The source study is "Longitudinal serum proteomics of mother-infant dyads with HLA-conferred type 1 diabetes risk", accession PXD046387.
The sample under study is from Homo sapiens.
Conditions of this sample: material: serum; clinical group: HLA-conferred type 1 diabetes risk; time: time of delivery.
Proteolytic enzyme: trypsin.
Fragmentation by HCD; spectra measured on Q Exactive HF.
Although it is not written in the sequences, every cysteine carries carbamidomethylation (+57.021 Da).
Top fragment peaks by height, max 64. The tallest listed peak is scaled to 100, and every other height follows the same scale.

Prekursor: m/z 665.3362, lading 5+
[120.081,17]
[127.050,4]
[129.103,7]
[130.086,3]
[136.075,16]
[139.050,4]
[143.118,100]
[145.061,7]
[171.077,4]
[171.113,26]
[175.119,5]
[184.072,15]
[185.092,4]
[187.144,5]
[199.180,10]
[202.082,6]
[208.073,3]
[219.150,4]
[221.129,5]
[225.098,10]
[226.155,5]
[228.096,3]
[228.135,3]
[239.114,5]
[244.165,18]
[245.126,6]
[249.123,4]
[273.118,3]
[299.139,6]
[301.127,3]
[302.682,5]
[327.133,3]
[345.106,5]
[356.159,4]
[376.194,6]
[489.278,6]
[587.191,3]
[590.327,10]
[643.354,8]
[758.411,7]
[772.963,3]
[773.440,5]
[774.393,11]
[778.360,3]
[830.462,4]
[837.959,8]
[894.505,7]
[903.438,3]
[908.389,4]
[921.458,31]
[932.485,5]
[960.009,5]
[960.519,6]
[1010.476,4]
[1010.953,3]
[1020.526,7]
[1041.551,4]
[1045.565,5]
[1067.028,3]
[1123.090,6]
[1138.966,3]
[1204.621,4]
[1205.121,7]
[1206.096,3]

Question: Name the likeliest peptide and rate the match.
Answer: AVGSGATFSHYYYMILSRGQIVFMNREPK (prob. 99%)

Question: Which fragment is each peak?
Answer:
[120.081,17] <immonium F>
[127.050,4] <internal-GS-H2O>
[129.103,7] <y(1)-H2O>
[130.086,3] <y(1)-NH3>
[136.075,16] <immonium Y>
[139.050,4] <?>
[143.118,100] <a(2)>
[145.061,7] <internal-GS>
[171.077,4] <?>
[171.113,26] <b(2)>
[175.119,5] <?>
[184.072,15] <internal-GSG-H2O>
[185.092,4] <?>
[187.144,5] <?>
[199.180,10] <?>
[202.082,6] <internal-GSG>
[208.073,3] <?>
[219.150,4] <?>
[221.129,5] <internal-TF-CO>
[225.098,10] <internal-SH>
[226.155,5] <y(2)-H2O>
[228.096,3] <?>
[228.135,3] <b(3)>
[239.114,5] <?>
[244.165,18] <y(2)>
[245.126,6] <?>
[249.123,4] <internal-TF>
[273.118,3] <internal-GSGA>
[299.139,6] <internal-YY-CO>
[301.127,3] <internal-HY>
[302.682,5] <?>
[327.133,3] <internal-YY>
[345.106,5] <?>
[356.159,4] <?>
[376.194,6] <?>
[489.278,6] <?>
[587.191,3] <?>
[590.327,10] <?>
[643.354,8] <y(5)>
[758.411,7] <?>
[772.963,3] <?>
[773.440,5] <?>
[774.393,11] <y(6)>
[778.360,3] <b(9)>
[830.462,4] <?>
[837.959,8] <y(14) 2+>
[894.505,7] <y(15) 2+>
[903.438,3] <y(7)-H2O>
[908.389,4] <?>
[921.458,31] <y(7)>
[932.485,5] <?>
[960.009,5] <y(16) 2+>
[960.519,6] <y(16) 2+ M+1>
[1010.476,4] <?>
[1010.953,3] <?>
[1020.526,7] <y(8)>
[1041.551,4] <y(17) 2+>
[1045.565,5] <?>
[1067.028,3] <?>
[1123.090,6] <y(18) 2+>
[1138.966,3] <?>
[1204.621,4] <y(19) 2+>
[1205.121,7] <y(19) 2+ M+1>
[1206.096,3] <?>